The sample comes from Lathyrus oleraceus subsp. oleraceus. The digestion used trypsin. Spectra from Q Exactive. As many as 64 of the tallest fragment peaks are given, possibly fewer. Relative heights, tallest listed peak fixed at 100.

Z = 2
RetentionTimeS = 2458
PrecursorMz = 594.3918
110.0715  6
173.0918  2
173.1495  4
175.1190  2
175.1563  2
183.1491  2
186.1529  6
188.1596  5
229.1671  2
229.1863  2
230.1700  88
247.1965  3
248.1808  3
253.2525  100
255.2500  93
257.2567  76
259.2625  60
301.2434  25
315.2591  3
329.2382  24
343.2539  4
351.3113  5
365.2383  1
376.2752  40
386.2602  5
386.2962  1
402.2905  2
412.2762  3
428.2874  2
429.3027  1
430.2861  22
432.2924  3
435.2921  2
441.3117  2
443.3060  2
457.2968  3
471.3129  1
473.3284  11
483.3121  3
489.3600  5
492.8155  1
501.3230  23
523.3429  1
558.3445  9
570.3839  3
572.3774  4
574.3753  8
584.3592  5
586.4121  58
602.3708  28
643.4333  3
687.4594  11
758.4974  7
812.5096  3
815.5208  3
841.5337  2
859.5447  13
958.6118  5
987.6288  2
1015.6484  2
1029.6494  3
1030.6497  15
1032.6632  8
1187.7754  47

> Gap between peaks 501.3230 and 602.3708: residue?
Difference 101.0478, in line with threonine (T) (residue mass 101.0477).

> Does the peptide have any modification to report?
Yes, list a TMT 6/10/11-plex tag on the N-terminus and a TMT 6/10/11-plex tag on K7.

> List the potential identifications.
[TMT6plex]-VTATPIK[TMT6plex]
Posterior probability: 99%

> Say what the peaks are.
230.1700 -> tag ion, 586.4121 -> y3, 1187.7754 -> p, 376.2752 -> y1, 602.3708 -> b4, 301.2434 -> a1, 329.2382 -> b1, 501.3230 -> b3, 430.2861 -> b2, 859.5447 -> y6, 687.4594 -> y4, 473.3284 -> a3, 574.3753 -> a4, 758.4974 -> y5, 489.3600 -> y2, 584.3592 -> b4-H2O, 483.3121 -> b3-H2O, 812.5096 -> b6, 412.2762 -> b2-H2O, 402.2905 -> a2, 841.5337 -> y6-H2O

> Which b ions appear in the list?
b1, b2, b3, b4 and b6.

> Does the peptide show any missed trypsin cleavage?
None were missed.

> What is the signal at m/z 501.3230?
m/z 501.3230 corresponds to b3, i.e. the first 3 residues (VTA), charge 1+.